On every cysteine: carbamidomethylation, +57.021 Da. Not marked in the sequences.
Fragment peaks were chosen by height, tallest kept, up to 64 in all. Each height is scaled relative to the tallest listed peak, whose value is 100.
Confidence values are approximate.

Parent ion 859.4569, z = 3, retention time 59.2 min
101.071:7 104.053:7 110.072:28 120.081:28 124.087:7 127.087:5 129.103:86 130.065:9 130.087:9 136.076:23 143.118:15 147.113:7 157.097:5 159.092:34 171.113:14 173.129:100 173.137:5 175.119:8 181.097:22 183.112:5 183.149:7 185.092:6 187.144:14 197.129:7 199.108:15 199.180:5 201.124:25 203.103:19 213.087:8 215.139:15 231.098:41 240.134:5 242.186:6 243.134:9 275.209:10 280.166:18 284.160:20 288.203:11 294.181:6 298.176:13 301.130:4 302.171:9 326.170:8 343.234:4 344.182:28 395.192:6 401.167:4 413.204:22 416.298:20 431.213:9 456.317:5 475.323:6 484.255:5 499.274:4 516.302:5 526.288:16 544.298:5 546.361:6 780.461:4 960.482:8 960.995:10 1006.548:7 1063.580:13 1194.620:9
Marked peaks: 147.113 y1; 275.209 y2; 475.323 y4; 546.361 y5; 780.461 y7; 1006.548 y9; 1063.580 y10; 1194.620 y11; 960.482 y17^2; 201.124 b2; 302.171 b3; 431.213 b4; 544.298 b5; 129.103 y1-18; 130.087 y1-17; 183.112 b2-18; 284.160 b3-18; 413.204 b4-18; 526.288 b5-18; 173.129 a2; 516.302 a5; 280.166 internal PTV-18; 298.176 internal PTV; 326.170 internal LTE-18; 344.182 internal LTE; 484.255 internal PTVW; 101.071 imm. Q; 104.053 imm. M; 120.081 imm. F; 159.092 imm. W
Assignment: SLTELLPTVWNQMGPESFASLKK
P(correct): 90%
PTMs: none | Molecular formula: C117H186N28O35S | Precursor error: +5.1 ppm | Intensity explained: 59% | Backbone bonds with an ion: 13 of 22 | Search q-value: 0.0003 | Measured neutral mass: 2575.349 Da | Residues whose order the peaks leave open: S1-L2, P7-Q12, P15-E16, S17-F18, S20-L21

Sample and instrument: Origin (species): Macrostomum lignano. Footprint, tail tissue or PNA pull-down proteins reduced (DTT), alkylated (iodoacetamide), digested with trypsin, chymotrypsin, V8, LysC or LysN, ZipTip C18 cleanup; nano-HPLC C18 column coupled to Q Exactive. Conditions of this sample: strain: DV1. The proteins had been digested by trypsin. Spectra were recorded on Q Exactive using HCD fragmentation.